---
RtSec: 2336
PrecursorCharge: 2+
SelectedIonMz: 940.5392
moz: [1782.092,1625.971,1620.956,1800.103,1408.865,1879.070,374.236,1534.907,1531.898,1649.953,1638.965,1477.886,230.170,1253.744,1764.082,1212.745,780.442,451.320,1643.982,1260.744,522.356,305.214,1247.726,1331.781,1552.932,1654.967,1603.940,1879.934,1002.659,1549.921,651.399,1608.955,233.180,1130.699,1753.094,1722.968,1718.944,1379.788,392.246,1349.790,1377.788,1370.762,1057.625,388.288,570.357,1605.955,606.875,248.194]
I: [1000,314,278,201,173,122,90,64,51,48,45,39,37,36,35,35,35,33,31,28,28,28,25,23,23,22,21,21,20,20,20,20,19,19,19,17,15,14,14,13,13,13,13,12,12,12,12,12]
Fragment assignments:
  451.320 y1 +K[TMTpro]
  522.356 y2 +A
  651.399 y3 +E
  780.442 y4 +E
  1212.745 y5 +K[TMTpro]
  606.875 y5++
  1408.865 y7 +PV
  570.357 b3-H3PO4
  1002.659 b4-H3PO4
  1260.744 b6-H3PO4
  1331.781 b7-H3PO4
  305.214 whole tag
Sequences that fit:
1. [TMTpro]-S[Phospho]PVK[TMTpro]EEAK[TMTpro] (prob. 0.90)
PTMs: a TMTpro tag on the N-terminus, phosphorylation on S1, a TMTpro tag on K4 and a TMTpro tag on K8
Molecular formula: C62[13C]21H142N13[15N]6O26P
Calculated mass: 1879.0638 Da
Cleavages seen: 6 of 7
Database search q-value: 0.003
Source protein: Neurofilament heavy polypeptide (Nefh, P16884)
Protein positions: 508-515
Taxon: Rattus norvegicus

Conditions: The sample was obtained from Rattus norvegicus. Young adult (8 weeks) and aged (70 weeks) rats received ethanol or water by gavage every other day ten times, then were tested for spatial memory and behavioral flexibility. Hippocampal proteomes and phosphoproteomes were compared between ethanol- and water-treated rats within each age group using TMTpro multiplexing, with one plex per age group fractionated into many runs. The sample: material: hippocampus; time: young adult (8 weeks old at start); tmt mix: ethanol gavage and water gavage rats; fraction: 18. Enzyme: trypsin. The experiment used Q Exactive HF as its mass spectrometer.